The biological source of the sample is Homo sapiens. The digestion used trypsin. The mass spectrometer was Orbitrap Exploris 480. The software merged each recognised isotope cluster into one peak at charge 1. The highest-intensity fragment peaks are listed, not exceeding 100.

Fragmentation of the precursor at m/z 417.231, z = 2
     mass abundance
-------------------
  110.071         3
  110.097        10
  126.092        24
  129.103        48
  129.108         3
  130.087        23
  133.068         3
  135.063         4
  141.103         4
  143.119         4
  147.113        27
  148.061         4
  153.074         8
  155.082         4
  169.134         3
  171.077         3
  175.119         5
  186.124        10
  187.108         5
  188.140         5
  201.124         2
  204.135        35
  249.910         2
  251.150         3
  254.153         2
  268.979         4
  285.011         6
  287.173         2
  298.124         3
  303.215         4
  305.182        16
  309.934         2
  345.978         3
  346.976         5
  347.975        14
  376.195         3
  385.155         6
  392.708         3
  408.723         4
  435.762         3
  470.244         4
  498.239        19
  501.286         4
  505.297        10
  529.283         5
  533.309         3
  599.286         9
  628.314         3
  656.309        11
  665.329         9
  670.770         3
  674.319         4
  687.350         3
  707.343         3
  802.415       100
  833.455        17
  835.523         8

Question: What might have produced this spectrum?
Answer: {"[Delta:H(2)C(2)]-QFVQSAK": 0.85}

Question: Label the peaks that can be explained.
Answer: y1 (147.113), y3 (305.182), b1 (155.082), b4 (529.283), b6 (687.350), y1-H2O (129.103), y1-NH3 (130.087), y2-NH3 (201.124), y3-H2O (287.173), b5-NH3 (599.286), a4 (501.286), p-NH3++ (408.723), p (833.455)

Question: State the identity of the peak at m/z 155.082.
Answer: m/z 155.082: b1, the first residue (Q), charge 1+.